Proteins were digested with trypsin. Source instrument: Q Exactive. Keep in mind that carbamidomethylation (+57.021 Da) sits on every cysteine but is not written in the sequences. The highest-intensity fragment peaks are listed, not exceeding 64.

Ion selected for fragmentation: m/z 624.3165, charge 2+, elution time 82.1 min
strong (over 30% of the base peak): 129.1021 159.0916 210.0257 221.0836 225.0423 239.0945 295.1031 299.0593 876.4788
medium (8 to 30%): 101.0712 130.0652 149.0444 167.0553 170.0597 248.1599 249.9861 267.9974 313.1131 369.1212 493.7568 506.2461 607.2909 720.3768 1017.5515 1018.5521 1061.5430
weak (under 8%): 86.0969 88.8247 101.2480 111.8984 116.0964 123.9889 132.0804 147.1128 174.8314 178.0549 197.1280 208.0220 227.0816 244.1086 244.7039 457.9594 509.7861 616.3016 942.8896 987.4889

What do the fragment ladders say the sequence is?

The neutral mass is 1246.618 Da for the 2+ precursor at m/z 624.3165.

y series, read from the C-terminus, starting from water plus a proton (19.018):
y1 147.1128: +128.0950 = K
y2 248.1599: +101.0471 = T
y4 506.2461: +258.0862 = a gap consistent with E + E
y5 607.2909: +101.0448 = T
y6 720.3768: +113.0859 = L/I
y ion 876.4788: +156.1020 = possibly R, or G + V (order not shown)
y ion 1061.5430: +185.0642 = possibly A + N, or G + Q (order not shown)
From the last y ion up to MH+: 186.08 = W

That gives W[gap 185.0642][gap 156.1020]LT[gap 258.0862]TK; these steps do not settle the rest. L stands for leucine or isoleucine, which have the same mass.

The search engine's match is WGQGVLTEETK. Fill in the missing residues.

185.0642 Da is GQ, whose residues add up to 185.080.
156.1020 Da is GV, whose residues add up to 156.090.
258.0862 Da is EE, whose residues add up to 258.085.
Peptide mass: 1246.619 Da (calculated).

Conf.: 0.99
Matched peaks: y1 at 147.1128 | y2 at 248.1599 | y4 at 506.2461 | y5 at 607.2909 | y6 at 720.3768 | y8 at 876.4788 | y10 at 1061.5430 | b2 at 244.1086 | y1-H2O at 129.1021 | y9-NH3 at 987.4889 | y9-H2O(2+) at 493.7568 | Imm-L/I at 86.0969 | Imm-Q at 101.0712 | Imm-W at 159.0916